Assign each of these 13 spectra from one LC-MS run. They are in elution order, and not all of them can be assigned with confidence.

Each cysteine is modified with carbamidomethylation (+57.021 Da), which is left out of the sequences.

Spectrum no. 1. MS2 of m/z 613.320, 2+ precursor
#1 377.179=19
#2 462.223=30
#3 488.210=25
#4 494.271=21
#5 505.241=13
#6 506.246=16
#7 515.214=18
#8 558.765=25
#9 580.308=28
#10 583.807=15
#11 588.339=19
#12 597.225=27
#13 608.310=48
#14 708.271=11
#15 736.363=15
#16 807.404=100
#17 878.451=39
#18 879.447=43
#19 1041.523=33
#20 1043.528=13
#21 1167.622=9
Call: AIYAAQNGVYR (0.99)
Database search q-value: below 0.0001
Protein's organism: Flavobacterium johnsoniae
Peaks accounted for: 807.40 (y7+) | 608.31 (y5+) | 879.45 (y8+ isotope) | 878.45 (y8+) | 1041.52 (y9+) | 494.27 (y4+) | 736.36 (y6+)

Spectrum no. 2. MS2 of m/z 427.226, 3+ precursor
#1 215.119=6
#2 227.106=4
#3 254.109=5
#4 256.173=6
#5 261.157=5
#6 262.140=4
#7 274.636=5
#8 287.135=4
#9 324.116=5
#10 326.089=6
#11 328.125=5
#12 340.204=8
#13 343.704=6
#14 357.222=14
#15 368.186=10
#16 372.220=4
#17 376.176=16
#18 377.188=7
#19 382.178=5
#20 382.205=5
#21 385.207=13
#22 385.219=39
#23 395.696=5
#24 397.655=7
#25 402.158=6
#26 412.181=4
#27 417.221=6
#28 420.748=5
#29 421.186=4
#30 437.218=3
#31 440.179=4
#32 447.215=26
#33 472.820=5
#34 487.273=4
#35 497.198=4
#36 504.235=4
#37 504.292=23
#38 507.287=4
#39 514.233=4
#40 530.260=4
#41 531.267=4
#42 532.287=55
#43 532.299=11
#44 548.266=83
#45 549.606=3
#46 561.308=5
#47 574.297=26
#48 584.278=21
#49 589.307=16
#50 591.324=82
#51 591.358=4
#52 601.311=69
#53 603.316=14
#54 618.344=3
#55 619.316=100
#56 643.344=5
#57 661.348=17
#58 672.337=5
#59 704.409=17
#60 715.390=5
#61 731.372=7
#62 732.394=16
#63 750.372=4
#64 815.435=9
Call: RVEFSITANDK (0.99)
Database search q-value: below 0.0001
Peaks accounted for: 619.32 (b5+) | 548.27 (y5+) | 591.32 (a5+) | 601.31 (b5-H2O+) | 532.29 (b4+) | 385.22 (b3+) | 447.22 (y4+) | 504.29 (a4+) | 704.41 (a6+) | 661.35 (y6+) | 732.39 (b6+) | 376.18 (y3+) | 357.22 (a3+) | 368.19 (b3-NH3+) | 815.44 (b7-H2O+) | 402.16 (TAND internal) | 256.17 (b2+) | 417.22 (b7++) | 274.64 (y5++) | 643.34 (y6-H2O+) | 715.39 (b6-NH3+) | 504.24 (y9-NH3++) | 287.14 (TAN internal) | 262.14 (y2+) | 530.26 (y5-H2O+)

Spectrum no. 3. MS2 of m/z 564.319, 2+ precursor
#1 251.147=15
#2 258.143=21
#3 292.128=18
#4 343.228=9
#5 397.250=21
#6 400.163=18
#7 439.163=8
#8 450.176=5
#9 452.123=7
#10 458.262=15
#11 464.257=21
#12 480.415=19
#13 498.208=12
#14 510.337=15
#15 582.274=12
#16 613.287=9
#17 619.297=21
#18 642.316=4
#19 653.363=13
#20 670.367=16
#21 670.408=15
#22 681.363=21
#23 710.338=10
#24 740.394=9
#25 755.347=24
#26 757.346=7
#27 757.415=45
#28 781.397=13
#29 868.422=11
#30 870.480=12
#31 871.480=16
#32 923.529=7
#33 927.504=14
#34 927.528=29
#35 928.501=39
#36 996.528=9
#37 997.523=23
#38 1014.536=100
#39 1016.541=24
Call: LSGLSCIHLK (0.99)
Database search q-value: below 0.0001
Protein's organism: Flavobacterium johnsoniae
Peaks accounted for: 1014.54 (y9+) | 997.52 (y9-NH3+) | 397.25 (y3+) | 464.26 (y8++) | 258.14 (b3+) | 670.37 (y5+) | 458.26 (b5+) | 251.15 (IH internal) | 510.34 (y4+) | 927.50 (y8+) | 498.21 (SCIH internal) | 870.48 (y7+) | 868.42 (b8+) | 996.53 (y9-H2O+)

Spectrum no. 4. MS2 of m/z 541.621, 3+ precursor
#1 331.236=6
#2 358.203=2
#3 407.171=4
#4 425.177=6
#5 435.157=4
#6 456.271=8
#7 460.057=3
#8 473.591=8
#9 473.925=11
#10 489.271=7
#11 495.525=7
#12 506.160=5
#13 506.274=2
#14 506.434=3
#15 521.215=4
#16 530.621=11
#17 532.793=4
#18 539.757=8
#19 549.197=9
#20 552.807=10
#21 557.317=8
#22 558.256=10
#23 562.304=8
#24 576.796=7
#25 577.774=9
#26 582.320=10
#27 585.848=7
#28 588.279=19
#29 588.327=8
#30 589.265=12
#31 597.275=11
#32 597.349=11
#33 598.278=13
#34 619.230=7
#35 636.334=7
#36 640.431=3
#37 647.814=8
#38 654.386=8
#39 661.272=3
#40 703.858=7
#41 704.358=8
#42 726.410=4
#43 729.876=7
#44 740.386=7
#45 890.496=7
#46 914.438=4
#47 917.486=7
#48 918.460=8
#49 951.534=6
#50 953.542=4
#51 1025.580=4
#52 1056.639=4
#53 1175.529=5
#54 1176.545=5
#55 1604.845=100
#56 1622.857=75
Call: EGEHNIRLEDVLAK (0.90)
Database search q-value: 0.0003
Protein's organism: Flavobacterium johnsoniae
Peaks accounted for: 1622.86 (precursor+) | 588.28 (b10-H2O++) | 597.28 (b10++) | 549.20 (b5-H2O+) | 654.39 (y11++) | 539.76 (b9++) | 585.85 (y10++) | 729.88 (b13-H2O++) | 331.24 (y3+) | 1176.55 (b10-NH3+) | 1175.53 (b10-H2O+) | 435.16 (b4-H2O+) | 1056.64 (y9+)

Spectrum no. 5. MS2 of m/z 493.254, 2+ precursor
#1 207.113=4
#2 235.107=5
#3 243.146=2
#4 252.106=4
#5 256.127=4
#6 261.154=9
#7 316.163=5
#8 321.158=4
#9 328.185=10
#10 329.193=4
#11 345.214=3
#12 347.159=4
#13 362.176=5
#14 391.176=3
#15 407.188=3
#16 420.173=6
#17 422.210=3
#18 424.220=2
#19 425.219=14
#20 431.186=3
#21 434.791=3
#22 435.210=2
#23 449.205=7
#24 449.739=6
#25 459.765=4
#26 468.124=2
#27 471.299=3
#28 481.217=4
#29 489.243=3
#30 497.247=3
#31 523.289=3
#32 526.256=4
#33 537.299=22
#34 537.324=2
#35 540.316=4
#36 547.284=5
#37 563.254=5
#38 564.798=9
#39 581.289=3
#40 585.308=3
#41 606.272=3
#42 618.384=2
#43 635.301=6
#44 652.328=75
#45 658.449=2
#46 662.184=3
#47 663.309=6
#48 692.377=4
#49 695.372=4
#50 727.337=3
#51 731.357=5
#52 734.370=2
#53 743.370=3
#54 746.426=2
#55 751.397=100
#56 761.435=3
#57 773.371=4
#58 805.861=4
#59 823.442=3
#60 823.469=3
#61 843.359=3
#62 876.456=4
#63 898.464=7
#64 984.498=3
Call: SFVDLYNK (0.99)
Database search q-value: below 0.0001
Protein's organism: Flavobacterium johnsoniae
Peaks accounted for: 751.40 (y6+) | 652.33 (y5+) | 537.30 (y4+) | 328.19 (VDL internal) | 261.15 (y2+) | 449.21 (b4+) | 898.46 (y7+) | 635.30 (y5-NH3+) | 449.74 (y7++) | 235.11 (b2+) | 316.16 (b3-H2O+) | 207.11 (a2+) | 407.19 (y3-NH3+) | 431.19 (b4-H2O+) | 243.15 (y2-H2O+) | 424.22 (y3+) | 734.37 (y6-NH3+)

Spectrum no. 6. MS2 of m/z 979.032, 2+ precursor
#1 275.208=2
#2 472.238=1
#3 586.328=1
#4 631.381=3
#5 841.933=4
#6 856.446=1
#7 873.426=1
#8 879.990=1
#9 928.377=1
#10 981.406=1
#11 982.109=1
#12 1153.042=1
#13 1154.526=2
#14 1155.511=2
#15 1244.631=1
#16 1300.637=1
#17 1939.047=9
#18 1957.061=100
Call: EAASILKDANLEAENIKK (0.60); or something unlisted (0.40)
Peaks accounted for: 1957.06 (precursor+) | 841.93 (b16++) | 631.38 (y5+) | 275.21 (y2+) | 1244.63 (y11+) | 472.24 (b5+)

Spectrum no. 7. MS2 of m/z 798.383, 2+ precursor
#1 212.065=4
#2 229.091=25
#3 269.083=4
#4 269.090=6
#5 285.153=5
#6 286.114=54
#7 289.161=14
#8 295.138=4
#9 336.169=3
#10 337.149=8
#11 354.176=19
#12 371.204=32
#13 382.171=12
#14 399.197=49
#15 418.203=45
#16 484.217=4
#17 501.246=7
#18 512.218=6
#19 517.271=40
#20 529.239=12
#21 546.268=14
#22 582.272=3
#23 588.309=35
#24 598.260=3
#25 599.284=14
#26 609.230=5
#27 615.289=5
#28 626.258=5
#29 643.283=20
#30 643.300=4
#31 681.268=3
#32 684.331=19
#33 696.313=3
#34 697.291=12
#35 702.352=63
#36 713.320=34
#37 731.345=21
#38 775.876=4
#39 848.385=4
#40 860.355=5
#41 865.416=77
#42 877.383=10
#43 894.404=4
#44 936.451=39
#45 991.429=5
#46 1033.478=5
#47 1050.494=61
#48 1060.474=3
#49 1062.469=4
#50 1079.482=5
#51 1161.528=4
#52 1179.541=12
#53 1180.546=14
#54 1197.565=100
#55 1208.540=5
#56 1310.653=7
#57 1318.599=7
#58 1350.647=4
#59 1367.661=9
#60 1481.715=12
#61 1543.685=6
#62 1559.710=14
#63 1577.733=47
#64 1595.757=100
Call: NNGIFNAYNAVENR (0.99)
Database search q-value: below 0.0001
Peaks accounted for: 1197.57 (y10+) | 1595.76 (precursor+) | 865.42 (y7+) | 702.35 (y6+) | 1050.49 (y9+) | 286.11 (b3+) | 399.20 (b4+) | 418.20 (y3+) | 517.27 (y4+) | 936.45 (y8+) | 588.31 (y5+) | 371.20 (a4+) | 229.09 (b2+) | 731.35 (b7+) | 643.28 (b6-NH3+) | 684.33 (y12++) | 599.28 (y10++) | 546.27 (b5+) | 1180.55 (y10-NH3+) | 289.16 (y2+) | 1481.72 (y13+) | 382.17 (b4-NH3+) | 529.24 (b5-NH3+) | 1179.54 (y10-H2O+) | 877.38 (b8-NH3+) | 1367.66 (y12+) | 1310.65 (y11+) | 269.09 (b3-NH3+) | 1079.48 (b10+) | 1033.48 (y9-NH3+) | 991.43 (b9-NH3+) | 285.15 (NGI internal) | 1062.47 (b10-NH3+) | 1161.53 (b11-NH3+) | 212.07 (b2-NH3+) | 894.40 (b8+) | 1350.65 (y12-NH3+) | 848.39 (y7-NH3+)

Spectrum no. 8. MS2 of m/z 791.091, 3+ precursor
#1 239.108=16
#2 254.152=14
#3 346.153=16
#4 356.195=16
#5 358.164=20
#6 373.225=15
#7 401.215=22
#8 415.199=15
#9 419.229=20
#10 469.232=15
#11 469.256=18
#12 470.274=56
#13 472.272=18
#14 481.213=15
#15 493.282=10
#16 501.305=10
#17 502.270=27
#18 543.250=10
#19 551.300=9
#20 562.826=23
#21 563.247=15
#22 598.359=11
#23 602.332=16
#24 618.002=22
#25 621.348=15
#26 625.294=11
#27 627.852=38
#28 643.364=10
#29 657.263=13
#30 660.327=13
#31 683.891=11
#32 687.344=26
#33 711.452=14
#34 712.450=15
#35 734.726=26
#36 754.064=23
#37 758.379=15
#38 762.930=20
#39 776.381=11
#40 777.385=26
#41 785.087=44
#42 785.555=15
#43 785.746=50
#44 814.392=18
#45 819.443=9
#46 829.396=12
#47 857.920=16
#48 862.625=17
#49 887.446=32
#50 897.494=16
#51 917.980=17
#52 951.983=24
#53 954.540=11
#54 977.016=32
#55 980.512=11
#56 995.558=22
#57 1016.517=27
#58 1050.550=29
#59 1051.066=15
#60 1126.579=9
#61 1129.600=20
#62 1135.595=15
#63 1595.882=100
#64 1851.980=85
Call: IGTFTQQAGTLEGIENIKPPTR (0.99)
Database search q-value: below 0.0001
Protein's organism: Flavobacterium johnsoniae
Peaks accounted for: 1595.88 (y15+) | 1851.98 (y17+) | 470.27 (y4+) | 785.09 (precursor-H2O+++) | 977.02 (y18++) | 1050.55 (y19++) | 502.27 (b5-H2O+) | 562.83 (y10++) | 401.22 (b4-H2O+) | 762.93 (y14++) | 419.23 (b4+) | 1129.60 (y21++) | 469.26 (y8-NH3++) | 917.98 (y17-NH3++) | 356.20 (y3-NH3+) | 758.38 (b7-H2O+) | 373.23 (y3+) | 254.15 (b3-H2O+) | 711.45 (y6+) | 683.89 (y12++) | 598.36 (y5+) | 776.38 (b7+) | 954.54 (y8+)

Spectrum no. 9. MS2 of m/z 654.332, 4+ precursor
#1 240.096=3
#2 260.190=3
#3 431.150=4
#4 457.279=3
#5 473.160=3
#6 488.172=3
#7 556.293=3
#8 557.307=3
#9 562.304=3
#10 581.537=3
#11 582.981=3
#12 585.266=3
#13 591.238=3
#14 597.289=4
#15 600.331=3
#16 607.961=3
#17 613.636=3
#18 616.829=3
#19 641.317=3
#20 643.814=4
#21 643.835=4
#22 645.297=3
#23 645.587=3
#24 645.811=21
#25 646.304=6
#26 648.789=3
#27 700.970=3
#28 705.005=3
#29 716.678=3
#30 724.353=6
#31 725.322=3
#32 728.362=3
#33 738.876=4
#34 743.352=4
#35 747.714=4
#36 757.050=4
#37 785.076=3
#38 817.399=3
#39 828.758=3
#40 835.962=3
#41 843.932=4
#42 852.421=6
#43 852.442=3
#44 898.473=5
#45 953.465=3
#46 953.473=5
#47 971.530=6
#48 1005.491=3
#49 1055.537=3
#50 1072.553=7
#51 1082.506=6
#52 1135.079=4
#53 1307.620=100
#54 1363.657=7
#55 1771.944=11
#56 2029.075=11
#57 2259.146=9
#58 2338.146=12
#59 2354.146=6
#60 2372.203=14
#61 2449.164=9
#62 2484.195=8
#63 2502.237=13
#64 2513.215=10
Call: IENDNSGLTFVRVDSDHIDNLIK (0.60); or something unlisted (0.40)
Peaks accounted for: 2372.20 (y21+) | 1771.94 (y15+) | 2029.08 (y18+) | 2484.20 (y22-NH3+) | 971.53 (y17++)

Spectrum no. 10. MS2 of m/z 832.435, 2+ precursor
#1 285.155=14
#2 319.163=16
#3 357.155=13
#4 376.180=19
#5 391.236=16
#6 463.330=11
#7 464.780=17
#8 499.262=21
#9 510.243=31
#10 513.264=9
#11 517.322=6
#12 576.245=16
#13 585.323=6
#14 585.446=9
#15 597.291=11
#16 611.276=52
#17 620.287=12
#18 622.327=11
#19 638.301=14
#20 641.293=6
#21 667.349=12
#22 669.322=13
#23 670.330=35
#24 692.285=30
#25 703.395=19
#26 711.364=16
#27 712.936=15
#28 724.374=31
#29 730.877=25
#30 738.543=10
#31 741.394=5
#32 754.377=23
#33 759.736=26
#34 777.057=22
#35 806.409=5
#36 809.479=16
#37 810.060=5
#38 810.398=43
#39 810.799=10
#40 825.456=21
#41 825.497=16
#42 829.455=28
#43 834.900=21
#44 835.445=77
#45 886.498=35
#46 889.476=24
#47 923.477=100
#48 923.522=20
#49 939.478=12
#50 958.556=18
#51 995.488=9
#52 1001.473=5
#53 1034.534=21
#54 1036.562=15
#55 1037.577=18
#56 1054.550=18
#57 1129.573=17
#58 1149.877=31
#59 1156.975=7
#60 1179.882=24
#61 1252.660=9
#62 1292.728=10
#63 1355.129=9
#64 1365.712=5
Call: GLQNNTILTSFVDNK (0.90)
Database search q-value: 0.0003
Protein's organism: Flavobacterium johnsoniae
Peaks accounted for: 923.48 (y8+) | 611.28 (b6-NH3+) | 810.40 (y7+) | 724.37 (b7-NH3+) | 376.18 (y3+) | 1036.56 (y9+) | 622.33 (y5+) | 1365.71 (y12+) | 741.39 (b7+)

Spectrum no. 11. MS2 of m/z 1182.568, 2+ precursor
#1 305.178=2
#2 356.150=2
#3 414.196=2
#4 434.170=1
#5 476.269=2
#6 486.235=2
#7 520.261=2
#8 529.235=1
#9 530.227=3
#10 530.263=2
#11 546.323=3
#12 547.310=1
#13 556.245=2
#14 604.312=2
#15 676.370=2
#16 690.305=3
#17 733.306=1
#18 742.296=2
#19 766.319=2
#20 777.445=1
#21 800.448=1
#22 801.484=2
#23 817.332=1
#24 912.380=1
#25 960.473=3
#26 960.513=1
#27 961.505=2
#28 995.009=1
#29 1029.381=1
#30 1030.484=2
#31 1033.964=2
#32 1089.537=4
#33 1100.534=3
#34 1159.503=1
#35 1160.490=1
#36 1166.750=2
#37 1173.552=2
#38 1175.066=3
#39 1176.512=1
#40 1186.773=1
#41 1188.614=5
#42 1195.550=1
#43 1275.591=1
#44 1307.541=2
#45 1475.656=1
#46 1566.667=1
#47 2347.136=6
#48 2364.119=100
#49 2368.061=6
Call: FDNGLADTNDLVEADVEQLSAK (0.90)
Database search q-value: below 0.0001
Protein's organism: Flavobacterium johnsoniae
Peaks accounted for: 2364.12 (precursor+) | 1188.61 (y11+) | 1089.54 (y10+) | 530.23 (b5-NH3+) | 1100.53 (y21-NH3++) | 546.32 (y5+) | 1173.55 (precursor-H2O++) | 305.18 (y3+) | 434.17 (b4+) | 817.33 (b8-NH3+) | 1176.51 (b11+) | 1275.59 (b12+) | 1159.50 (b11-NH3+) | 1475.66 (b14+) | 960.51 (y9+) | 529.24 (b5-H2O+) | 733.31 (b7+)
Probable second peptide in the scan: AIDNEFSGNMIDVCPVGALTDK, 2+, precursor 1183.55. Ions: 414.20 (b4+) | 476.27 (y4+) | 547.31 (y5+) | 690.31 (b6+) | 800.45 (y8+) | 960.47 (y9+)

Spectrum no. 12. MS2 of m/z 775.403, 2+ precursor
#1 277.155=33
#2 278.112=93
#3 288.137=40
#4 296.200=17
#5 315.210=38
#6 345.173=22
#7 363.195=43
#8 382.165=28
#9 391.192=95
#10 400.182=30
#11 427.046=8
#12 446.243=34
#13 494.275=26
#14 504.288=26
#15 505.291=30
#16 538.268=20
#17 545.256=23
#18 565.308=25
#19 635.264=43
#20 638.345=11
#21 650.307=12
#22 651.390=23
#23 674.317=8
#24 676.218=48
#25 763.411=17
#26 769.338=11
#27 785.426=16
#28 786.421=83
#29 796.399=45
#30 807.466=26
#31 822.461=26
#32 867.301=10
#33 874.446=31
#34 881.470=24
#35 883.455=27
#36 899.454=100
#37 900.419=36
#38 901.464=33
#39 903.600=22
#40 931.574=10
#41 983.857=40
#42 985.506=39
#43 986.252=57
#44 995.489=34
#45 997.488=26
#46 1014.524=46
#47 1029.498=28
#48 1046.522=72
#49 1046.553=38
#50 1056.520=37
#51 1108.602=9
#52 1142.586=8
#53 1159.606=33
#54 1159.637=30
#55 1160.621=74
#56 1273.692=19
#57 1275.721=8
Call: NYLLFNFYNTLK (0.99)
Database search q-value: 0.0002
Protein's organism: Flavobacterium johnsoniae
Peaks accounted for: 899.45 (y7+) | 391.19 (b3+) | 278.11 (b2+) | 1046.52 (y8+) | 363.20 (a3+) | 1159.61 (y9+) | 1029.50 (y8-NH3+) | 638.35 (y5+) | 1142.59 (y9-NH3+)

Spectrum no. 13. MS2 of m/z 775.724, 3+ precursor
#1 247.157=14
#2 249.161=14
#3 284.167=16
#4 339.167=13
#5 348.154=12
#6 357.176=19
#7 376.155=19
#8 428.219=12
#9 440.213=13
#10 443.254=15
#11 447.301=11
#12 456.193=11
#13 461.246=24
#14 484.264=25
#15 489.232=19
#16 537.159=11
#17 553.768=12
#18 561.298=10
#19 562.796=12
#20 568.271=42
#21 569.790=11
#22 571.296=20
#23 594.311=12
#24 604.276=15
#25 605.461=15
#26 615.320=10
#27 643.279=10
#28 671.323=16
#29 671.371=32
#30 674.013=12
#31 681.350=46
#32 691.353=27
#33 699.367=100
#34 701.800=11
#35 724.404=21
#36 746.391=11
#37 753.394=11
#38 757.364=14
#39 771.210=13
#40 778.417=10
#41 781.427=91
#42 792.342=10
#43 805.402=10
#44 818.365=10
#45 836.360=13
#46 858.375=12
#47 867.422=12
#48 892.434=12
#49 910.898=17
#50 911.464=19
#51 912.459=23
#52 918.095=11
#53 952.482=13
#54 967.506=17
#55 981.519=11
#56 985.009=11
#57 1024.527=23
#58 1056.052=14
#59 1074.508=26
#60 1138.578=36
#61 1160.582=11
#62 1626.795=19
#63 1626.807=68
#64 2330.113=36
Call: EAGVTAGLPDYINGWGFMVVTK (0.90)
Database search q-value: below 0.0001
Protein's organism: Flavobacterium johnsoniae
Peaks accounted for: 699.37 (b8+) | 781.43 (y7+) | 681.35 (b8-H2O+) | 568.27 (b7-H2O+) | 1138.58 (y10+) | 671.37 (a8+) | 1074.51 (b11+) | 1024.53 (y9+) | 724.40 (y6+) | 489.23 (LPDY internal) | 1626.80 (y14+) | 357.18 (b4+) | 967.51 (y8+) | 339.17 (b4-H2O+) | 440.21 (b5-H2O+) | 569.79 (y10++)

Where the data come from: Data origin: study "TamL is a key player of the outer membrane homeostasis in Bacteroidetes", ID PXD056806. Origin (species): Flavobacterium johnsoniae. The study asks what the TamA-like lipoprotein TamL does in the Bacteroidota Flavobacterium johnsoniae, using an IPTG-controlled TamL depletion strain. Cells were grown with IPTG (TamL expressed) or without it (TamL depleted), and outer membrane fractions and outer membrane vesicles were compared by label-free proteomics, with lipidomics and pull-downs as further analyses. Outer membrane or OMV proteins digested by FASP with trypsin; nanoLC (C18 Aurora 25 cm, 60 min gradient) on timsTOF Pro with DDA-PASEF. The sample: medium: CYE medium. Digestion enzyme: trypsin. Instrument | timsTOF Pro.